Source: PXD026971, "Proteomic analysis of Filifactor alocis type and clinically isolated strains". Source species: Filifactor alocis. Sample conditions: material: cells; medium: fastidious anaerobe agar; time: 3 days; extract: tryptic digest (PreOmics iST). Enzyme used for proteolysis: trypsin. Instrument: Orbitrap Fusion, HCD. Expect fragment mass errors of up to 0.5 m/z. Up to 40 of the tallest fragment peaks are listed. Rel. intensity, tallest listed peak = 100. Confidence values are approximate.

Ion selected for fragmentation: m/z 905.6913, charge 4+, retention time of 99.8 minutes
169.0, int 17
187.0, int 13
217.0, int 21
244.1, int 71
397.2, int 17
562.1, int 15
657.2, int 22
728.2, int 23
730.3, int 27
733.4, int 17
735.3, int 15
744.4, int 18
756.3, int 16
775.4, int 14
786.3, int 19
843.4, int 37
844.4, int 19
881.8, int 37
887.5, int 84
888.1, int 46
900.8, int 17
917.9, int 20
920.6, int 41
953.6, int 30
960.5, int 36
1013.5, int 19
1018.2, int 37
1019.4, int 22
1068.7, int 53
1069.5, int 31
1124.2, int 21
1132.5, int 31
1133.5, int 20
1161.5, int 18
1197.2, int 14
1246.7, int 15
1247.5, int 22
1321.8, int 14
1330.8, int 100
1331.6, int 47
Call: SEETDLSVVPAVEQTEASDVEDKADEITQFIPK - fairly high, 90%
Modified residues: none
Precursor mass error: +1.3 ppm
Cleavages seen: 13 of 32
From protein: PRC-barrel domain-containing protein (HMPREF0389_00412, D6GS56)
Position in protein: 196-228
Taxon: Filifactor alocis
Order not shown by the fragments: S1-E2, E3-D5, L6-V8, P10-A11, E16-A17, S18-K23, A24-I27, T28-I31, P32-K33
Assignments:
| m/z | ion |
|---|---|
| 217.0 | b2 |
| 244.1 | y2 |
| 562.1 | b5 |
| 657.2 | b6-H2O |
| 733.4 | y6 |
| 843.4 | b8-H2O |
| 844.4 | b8-H2O isotope |
| 887.5 | y24(3+) |
| 917.9 | y16(2+) |
| 920.6 | y25(3+) |
| 953.6 | y17(2+) or y26(3+) |
| 960.5 | b9 |
| 1018.2 | y18(2+) |
| 1068.7 | y19(2+) |
| 1132.5 | y20(2+) |
| 1161.5 | y10 |
| 1197.2 | y21(2+) |
| 1246.7 | y22(2+) |
| 1321.8 | y24-H2O(2+) |
| 1330.8 | y24(2+) |